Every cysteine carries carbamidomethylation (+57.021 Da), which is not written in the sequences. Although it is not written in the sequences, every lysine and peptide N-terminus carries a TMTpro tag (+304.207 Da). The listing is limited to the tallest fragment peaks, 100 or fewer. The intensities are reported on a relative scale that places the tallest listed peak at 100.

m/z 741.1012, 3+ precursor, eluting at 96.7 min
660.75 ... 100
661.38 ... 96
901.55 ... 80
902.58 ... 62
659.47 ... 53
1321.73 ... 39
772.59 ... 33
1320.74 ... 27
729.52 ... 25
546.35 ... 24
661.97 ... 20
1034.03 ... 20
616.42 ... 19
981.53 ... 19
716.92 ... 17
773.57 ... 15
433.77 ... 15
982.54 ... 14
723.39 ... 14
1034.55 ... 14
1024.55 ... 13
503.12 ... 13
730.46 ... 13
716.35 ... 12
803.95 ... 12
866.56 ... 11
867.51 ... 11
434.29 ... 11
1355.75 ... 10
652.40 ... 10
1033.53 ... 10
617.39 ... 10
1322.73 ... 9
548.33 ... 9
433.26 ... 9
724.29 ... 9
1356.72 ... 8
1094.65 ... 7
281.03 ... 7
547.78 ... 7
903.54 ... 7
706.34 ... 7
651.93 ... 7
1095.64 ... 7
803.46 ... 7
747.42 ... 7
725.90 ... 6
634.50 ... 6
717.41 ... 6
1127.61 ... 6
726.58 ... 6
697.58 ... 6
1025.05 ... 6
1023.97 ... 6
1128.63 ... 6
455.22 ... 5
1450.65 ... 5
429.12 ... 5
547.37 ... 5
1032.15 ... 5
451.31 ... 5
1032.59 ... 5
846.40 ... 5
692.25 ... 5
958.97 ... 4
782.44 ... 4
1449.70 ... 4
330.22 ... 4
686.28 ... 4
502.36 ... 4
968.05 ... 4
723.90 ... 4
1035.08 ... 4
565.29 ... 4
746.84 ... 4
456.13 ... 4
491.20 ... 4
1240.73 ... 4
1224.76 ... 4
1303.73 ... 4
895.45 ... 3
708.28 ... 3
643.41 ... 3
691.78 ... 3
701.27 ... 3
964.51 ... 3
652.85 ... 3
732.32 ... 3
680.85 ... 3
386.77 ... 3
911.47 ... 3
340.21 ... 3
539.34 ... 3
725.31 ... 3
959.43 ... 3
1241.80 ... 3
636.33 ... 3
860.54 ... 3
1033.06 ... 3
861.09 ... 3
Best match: QLLIEPELDHLNTLLR
Certainty: 0.99
Molecular formula: C94[13C]7H170N24[15N]2O29
Mass error: +0.7 ppm
Bonds covered: 12 of 15
Protein match: Transcriptional regulator, TetR family (KY5_3367c, A0A291QA88)
Residues: 125-140
Species: Streptomyces formicae
Residues the ladder does not order: P6-E7, T13-L15
Annotation: y11++ 660.75, b5 901.55, b3 659.47, b4 772.59, y11 1320.74, y6 729.52, b2 546.35, y5 616.42, y8 981.53, b4 isotope 773.57, y7++ 433.77, y8 isotope 982.54, b15++ 1024.55, y6 isotope 730.46, b11++ 803.95, y7 866.56, b9 1355.75, y5 isotope 617.39, b1 433.26, b9 isotope 1356.72, y9 1094.65, b7 1127.61, b2 isotope 547.37, y12 1449.70, y4 502.36, b8 1240.73, y11-NH3 1303.73, b8 isotope 1241.80, b12++ 860.54

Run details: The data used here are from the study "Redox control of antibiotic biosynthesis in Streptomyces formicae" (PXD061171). Species: Streptomyces formicae. Recorded for this sample: material: whole-cell biomass; medium: SFM agar; time: 5 days growth. Proteolysis was carried out with trypsin. The instrument was Orbitrap Eclipse, and the fragmentation method was CID. Fragment masses are of low resolution, good to about 0.5 m/z.